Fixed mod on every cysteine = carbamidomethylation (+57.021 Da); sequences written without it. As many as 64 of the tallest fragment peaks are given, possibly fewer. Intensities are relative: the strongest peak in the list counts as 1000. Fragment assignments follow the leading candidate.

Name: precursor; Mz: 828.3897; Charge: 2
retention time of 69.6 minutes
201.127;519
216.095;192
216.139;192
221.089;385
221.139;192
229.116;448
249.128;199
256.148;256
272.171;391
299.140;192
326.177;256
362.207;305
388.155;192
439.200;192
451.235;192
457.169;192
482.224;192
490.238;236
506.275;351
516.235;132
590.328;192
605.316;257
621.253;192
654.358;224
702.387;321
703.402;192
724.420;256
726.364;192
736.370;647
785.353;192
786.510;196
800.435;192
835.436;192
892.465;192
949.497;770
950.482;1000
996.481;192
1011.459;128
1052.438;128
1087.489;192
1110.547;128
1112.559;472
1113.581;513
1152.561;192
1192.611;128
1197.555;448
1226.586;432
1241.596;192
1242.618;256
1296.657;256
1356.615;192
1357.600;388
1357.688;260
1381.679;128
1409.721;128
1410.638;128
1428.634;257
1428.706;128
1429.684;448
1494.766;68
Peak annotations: a2 (201.13); b2 (229.12); y2 (272.17); y4 (506.28); y6 (736.37); y7 (835.44); y8 (892.47); y9 (949.50); y10 (1112.56); y11 (1241.60); y12 (1356.62); y13-NH3 (1410.64)
Suggested sequence: DIADEYGGVMVSFPR
Confidence: 0.99
Next best: none
Modifications: none; Chemical formula: C73H110N18O24S; Calculated monoisotopic mass: 1654.7661 Da; Error: -0.8 ppm; Share of listed intensity explained: 28%; Cleavages seen: 10 of 14

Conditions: The biological source of the sample is Oncorhynchus mykiss. Sample details: material: posterior intestinal mucosa; treatment: mock exposure (sterile tryptic soya broth); time: 3 days post exposure; extract: FASP tryptic digest. Protease for the digest: trypsin. Tandem mass spectra were obtained on TripleTOF 5600.